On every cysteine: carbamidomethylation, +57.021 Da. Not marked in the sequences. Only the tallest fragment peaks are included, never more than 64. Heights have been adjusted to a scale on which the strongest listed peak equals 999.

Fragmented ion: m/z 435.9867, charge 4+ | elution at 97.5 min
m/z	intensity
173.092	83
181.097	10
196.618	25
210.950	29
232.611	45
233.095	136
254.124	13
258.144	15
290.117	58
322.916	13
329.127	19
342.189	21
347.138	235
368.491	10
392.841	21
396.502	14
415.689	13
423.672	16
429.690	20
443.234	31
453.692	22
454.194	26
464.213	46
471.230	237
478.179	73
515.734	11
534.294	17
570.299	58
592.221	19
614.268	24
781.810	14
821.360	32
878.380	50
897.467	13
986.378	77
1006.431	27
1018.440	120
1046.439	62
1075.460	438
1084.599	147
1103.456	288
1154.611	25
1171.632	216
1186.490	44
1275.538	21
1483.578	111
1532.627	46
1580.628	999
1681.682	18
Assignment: NRAEVSGGGRKPWAQK
Conf.: 0.90
Mods: none
Molecular formula: C74H121N27O22
Calculated monoisotopic mass: 1739.9179 Da
Mass error: -0.1 ppm
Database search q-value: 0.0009
Source protein: Large ribosomal subunit protein uL4 (rplD, P56032)
Location: 51-66
Precursor neutral mass: 1739.918 Da
Order taken from the database: N1-A3, G7-K16
Labelled peaks:
mz,ion
1084.599,y10
1171.632,y11
342.189,b3
471.230,b4
570.299,b5
258.144,y2-NH3
534.294,y10-NH3++
1154.611,y11-NH3
254.124,b2-NH3
443.234,a4

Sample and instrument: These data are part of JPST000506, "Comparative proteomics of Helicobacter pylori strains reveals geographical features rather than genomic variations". The sample: organism: Helicobacter pylori. Proteins were proteolysed with trypsin.